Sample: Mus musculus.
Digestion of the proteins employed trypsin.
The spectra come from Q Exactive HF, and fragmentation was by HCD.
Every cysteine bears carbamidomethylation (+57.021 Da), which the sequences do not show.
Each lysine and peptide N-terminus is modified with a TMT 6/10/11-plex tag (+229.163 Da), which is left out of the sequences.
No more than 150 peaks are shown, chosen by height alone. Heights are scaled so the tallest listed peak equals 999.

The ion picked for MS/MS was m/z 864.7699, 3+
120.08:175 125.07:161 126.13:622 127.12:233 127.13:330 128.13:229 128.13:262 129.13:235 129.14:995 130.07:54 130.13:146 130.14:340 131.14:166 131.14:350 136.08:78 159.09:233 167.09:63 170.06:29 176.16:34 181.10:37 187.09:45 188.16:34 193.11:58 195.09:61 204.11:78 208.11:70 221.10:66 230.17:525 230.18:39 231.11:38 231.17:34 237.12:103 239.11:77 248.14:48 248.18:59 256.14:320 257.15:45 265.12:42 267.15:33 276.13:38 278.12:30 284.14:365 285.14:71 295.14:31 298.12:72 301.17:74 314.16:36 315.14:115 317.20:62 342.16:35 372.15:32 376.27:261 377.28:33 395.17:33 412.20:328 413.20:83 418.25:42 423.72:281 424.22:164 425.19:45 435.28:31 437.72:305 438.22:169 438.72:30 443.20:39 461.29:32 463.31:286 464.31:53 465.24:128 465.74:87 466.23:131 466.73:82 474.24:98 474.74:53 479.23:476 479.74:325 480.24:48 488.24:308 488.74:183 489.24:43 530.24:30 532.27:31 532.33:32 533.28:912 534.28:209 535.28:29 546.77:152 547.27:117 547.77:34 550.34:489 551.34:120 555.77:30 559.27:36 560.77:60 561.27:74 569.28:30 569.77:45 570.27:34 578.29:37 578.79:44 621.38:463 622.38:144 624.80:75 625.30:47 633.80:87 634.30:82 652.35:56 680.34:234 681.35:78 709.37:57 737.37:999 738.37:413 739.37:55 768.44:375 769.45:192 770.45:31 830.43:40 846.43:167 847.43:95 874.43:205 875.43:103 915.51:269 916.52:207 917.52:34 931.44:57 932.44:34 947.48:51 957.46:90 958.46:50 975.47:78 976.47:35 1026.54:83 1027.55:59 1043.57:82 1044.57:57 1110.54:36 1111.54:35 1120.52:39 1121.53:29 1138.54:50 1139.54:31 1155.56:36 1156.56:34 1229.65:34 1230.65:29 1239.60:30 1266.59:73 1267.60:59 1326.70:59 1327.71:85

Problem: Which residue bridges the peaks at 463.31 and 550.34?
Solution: gap=87.03; residue=serine (S); residue mass=87.03

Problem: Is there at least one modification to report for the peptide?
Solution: Modifications to report: none.

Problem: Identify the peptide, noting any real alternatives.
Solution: STDFGHTYQPWQFFASSK (99%)

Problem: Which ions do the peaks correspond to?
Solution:
120.08: F immonium
126.13: reporter ion
127.12: reporter ion
127.13: reporter ion
128.13: reporter ion
128.13: reporter ion
129.13: reporter ion
129.14: reporter ion
130.13: reporter ion
130.14: reporter ion
131.14: reporter ion
131.14: reporter ion
136.08: Y immonium
159.09: W immonium
167.09: internal-GH-CO
195.09: internal-GH
221.10: internal-HT-H2O
230.17: tag ion
231.17: tag ion iso1
237.12: internal-TY-CO
239.11: internal-HT
248.14: internal-QF-CO
256.14: internal-PW-CO
257.15: internal-PW-CO iso1
265.12: internal-TY
267.15: internal-FF-CO
276.13: internal-QF
284.14: internal-PW
285.14: internal-PW iso1
295.14: internal-FF
315.14: internal-WQ
317.20: b1
342.16: internal-FGH
376.27: y1
377.28: y1 iso1
412.20: internal-QPW
413.20: internal-QPW iso1
418.25: b2
437.72: b6++
438.22: b6++ iso1
438.72: b6++ iso2
443.20: internal-FGHT
463.31: y2
464.31: y2 iso1
479.23: b7-H2O++
479.74: b7-H2O++ iso1
480.24: b7-H2O++ iso2
488.24: b7++
488.74: b7++ iso1
489.24: b7++ iso2
530.24: internal-HTYQ
532.33: y3-H2O
533.28: b3
534.28: b3 iso1
535.28: b3 iso2
550.34: y3
551.34: y3 iso1
559.27: internal-PWQF
560.77: b8-H2O++
561.27: b8-H2O++ iso1
569.77: b8++
570.27: b8++ iso1
621.38: y4
622.38: y4 iso1
624.80: b9-H2O++
625.30: b9-H2O++ iso1
633.80: b9++
634.30: b9++ iso1
652.35: a4
680.34: b4
681.35: b4 iso1
709.37: a5
737.37: b5
738.37: b5 iso1
739.37: b5 iso2
768.44: y5
769.45: y5 iso1
770.45: y5 iso2
846.43: a6
847.43: a6 iso1
874.43: b6
875.43: b6 iso1
915.51: y6
916.52: y6 iso1
917.52: y6 iso2
947.48: a7
957.46: b7-H2O
958.46: b7-H2O iso1
975.47: b7
976.47: b7 iso1
1026.54: y7-NH3
1027.55: y7-NH3 iso1
1043.57: y7
1044.57: y7 iso1
1110.54: a8
1111.54: a8 iso1
1120.52: b8-H2O
1121.53: b8-H2O iso1
1138.54: b8
1139.54: b8 iso1
1229.65: y8
1230.65: y8 iso1
1266.59: b9
1267.60: b9 iso1
1326.70: y9
1327.71: y9 iso1

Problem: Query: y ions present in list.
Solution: y1, y2, y3, y4, y5, y6, y7, y8 and y9.